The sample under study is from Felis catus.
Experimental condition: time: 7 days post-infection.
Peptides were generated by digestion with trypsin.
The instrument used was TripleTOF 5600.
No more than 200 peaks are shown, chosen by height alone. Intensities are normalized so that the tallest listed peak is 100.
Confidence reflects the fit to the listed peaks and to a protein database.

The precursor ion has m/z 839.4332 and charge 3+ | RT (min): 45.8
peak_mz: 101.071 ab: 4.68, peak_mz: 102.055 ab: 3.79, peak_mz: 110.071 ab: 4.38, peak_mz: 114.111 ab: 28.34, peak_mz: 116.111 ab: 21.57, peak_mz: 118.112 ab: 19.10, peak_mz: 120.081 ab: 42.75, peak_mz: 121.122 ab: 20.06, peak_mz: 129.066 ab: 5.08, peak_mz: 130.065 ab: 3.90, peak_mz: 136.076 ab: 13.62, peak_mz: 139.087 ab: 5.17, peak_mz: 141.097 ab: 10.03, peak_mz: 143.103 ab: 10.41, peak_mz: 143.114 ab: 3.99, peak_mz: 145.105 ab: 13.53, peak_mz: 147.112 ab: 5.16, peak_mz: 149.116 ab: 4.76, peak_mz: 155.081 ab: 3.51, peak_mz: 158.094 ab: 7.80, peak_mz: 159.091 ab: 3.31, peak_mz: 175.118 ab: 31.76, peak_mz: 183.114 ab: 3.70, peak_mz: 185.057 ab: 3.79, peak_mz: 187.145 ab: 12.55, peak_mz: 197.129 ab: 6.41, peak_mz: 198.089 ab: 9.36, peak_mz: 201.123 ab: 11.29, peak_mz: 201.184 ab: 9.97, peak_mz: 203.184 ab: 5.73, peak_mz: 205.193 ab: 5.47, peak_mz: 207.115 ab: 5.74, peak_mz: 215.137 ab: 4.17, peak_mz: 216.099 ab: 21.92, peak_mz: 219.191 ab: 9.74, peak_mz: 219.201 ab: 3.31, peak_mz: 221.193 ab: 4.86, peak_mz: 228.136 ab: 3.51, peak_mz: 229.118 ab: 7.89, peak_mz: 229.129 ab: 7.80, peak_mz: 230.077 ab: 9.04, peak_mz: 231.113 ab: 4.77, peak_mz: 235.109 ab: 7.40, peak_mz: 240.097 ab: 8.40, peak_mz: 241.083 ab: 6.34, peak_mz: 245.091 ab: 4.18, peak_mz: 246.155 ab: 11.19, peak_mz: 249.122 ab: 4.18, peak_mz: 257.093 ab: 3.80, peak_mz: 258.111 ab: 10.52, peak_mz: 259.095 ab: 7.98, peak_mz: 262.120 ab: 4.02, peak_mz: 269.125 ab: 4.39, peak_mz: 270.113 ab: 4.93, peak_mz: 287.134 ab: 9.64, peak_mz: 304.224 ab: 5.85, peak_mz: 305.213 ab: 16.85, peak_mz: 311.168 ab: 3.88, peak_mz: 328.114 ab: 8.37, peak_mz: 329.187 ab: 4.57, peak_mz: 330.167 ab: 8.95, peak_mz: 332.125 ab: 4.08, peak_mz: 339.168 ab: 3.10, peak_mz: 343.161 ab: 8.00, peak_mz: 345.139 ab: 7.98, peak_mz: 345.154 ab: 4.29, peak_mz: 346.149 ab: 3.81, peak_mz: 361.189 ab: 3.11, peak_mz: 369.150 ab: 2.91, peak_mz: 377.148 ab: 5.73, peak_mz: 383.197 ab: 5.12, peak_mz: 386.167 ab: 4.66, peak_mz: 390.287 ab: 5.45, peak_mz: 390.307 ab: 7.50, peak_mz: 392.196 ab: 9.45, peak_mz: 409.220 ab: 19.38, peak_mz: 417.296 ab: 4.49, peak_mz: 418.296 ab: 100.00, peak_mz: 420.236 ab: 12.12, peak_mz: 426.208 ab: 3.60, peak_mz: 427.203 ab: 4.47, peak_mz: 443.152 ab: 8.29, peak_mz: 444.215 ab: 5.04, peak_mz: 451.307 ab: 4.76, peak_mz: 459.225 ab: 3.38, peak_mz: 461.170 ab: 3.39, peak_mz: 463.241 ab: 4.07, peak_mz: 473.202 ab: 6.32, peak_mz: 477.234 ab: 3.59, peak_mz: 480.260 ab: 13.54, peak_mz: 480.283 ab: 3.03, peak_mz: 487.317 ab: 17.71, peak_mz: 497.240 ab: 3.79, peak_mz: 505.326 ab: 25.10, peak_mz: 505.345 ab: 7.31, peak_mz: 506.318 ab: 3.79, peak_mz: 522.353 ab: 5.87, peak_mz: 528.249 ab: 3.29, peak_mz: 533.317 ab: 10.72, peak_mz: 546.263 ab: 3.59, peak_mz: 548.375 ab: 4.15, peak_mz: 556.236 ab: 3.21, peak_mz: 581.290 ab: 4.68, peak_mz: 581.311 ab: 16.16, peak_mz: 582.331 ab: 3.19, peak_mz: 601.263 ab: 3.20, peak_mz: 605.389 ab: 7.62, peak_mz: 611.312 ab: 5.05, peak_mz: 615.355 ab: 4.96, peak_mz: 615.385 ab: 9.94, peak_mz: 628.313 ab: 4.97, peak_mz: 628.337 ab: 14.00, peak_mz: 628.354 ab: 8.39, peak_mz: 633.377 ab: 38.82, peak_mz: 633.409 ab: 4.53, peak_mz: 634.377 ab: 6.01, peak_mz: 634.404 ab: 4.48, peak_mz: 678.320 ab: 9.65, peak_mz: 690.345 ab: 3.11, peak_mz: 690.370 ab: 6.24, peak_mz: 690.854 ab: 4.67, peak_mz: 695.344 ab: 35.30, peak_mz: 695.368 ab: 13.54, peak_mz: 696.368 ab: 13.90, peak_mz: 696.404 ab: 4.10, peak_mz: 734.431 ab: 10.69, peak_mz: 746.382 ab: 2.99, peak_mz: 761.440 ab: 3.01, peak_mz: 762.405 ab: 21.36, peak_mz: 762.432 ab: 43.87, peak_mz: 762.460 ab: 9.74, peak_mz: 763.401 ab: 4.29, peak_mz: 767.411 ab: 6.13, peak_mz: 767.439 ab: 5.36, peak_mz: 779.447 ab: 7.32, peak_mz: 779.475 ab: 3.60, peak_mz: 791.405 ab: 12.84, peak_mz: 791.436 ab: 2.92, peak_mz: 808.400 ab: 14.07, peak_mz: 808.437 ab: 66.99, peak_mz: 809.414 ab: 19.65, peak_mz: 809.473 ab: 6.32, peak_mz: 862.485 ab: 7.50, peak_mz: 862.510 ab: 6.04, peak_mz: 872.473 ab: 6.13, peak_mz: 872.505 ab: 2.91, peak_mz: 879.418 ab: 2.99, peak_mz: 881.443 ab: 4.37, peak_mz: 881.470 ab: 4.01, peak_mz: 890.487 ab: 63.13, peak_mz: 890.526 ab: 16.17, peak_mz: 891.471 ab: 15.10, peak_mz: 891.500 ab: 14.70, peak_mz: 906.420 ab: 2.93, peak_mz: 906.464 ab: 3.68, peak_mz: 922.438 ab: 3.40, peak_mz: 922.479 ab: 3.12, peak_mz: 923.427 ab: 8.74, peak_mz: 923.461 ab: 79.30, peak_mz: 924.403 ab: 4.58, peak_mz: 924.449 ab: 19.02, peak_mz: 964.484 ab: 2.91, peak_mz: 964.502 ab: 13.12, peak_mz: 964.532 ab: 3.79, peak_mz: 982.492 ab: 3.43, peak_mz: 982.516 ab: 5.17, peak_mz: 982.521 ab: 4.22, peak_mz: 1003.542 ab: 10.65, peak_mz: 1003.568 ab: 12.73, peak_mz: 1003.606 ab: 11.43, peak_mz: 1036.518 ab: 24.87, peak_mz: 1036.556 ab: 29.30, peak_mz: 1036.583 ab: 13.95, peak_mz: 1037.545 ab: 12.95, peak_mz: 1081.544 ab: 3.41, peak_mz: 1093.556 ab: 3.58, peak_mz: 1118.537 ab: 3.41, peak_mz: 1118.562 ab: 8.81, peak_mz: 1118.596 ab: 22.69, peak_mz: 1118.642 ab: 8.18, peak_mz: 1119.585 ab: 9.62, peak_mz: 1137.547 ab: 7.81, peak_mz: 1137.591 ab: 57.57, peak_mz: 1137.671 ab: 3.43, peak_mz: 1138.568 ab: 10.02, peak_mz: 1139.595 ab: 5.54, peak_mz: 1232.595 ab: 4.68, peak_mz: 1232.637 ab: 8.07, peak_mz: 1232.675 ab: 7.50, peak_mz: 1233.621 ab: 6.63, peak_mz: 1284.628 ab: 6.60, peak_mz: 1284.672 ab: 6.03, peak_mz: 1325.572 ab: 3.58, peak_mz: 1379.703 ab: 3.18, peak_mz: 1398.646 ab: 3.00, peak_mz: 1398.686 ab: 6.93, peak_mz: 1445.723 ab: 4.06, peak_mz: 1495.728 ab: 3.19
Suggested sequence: (+304.21)-LSQEQIDNFTLDINTAYAR
P(correct): 99%
PTMs: an iTRAQ 8-plex tag on the N-terminus
Formula: C103[13C]7H174N29[15N]O37
Calculated monoisotopic mass: 2515.2861 Da
Intensity explained: 55%
From protein: MICOS complex subunit MIC60 (IMMT, A0ABI7VZU1)
Neutral mass: 2515.278 Da
Order taken from the database: none
Ions assigned: imm Q 101.071; imm E 102.055; reporter ion 114.111; reporter ion 116.111; reporter ion 118.112; reporter ion 121.122; imm Y 136.076; y1-NH3 158.094; y1 175.118; internal TL-CO 187.145; internal TL-H2O 197.129; internal ID-CO 201.123; internal TL 215.137; internal SQ 216.099; internal IN 228.136; internal ID 229.118; y2-NH3 229.129; internal DN 230.077; internal FT-H2O 231.113; internal AY 235.109; y2 246.155; internal FT 249.122; internal NF 262.120; internal NTA-H2O 269.125; internal NTA 287.134; tag ion 305.213; internal TLD 330.167; y6-H2O++ 339.168; internal IDN 343.161; internal SQE 345.139; internal QEQ 386.167; a1 390.307; y3-NH3 392.196; y3 409.220; b1 418.296; internal SQEQ 473.202; internal FTLD 477.234; y4 480.260; b2-H2O 487.317; b2 505.326; y5 581.311; a3 605.389; b3-H2O 615.385; b3 633.377; b3 M+1 634.377; y6-NH3 678.320; y12-H2O++ 690.854; y6 695.344; a4 734.431; b4 762.432; y7-NH3 791.405; y7 808.437; b5-H2O 872.473; b5 890.487; y8-NH3 906.420; y8 923.461; b6 1003.568; y9 1036.556; b7 1118.596; y10-H2O 1119.585; y10 1137.591; b8 1232.637; y11 1284.672; b9 1379.703; y12 1398.686; y13-H2O 1495.728